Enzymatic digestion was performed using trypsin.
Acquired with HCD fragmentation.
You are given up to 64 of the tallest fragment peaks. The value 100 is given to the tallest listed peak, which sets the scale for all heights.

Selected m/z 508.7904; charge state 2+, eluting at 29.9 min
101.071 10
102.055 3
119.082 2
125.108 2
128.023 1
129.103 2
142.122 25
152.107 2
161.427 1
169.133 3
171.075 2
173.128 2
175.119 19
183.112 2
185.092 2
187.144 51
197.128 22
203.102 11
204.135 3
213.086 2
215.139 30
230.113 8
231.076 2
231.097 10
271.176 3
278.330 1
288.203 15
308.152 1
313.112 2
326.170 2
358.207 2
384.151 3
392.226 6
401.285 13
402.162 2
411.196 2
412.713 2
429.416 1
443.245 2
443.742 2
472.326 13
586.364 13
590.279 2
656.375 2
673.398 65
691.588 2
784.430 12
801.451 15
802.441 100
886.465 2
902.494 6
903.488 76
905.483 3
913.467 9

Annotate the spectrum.
y1 +R: 175.119
y2 +L: 288.203
y3 +I: 401.285
y4 +A: 472.326
y5 +N: 586.364
y6 +S: 673.398
y7 +Q[Deamidated]: 802.441
y8 +T: 903.488
b2 +IT: 215.139
y2-17: 271.176
y6-17: 656.375
y7-18: 784.430
y8-17: 886.465
y8-18(2+): 443.245
b2-18: 197.128
b3-18: 326.170
a2: 187.144
internal TQ[Deamidated]-28: 203.102
internal TQ[Deamidated]-18: 213.086
internal TQ[Deamidated]: 231.097
internal Q[Deamidated]SNA: 402.162

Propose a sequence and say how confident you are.
ITQ[Deamidated]SNAILR
Match probability: 99%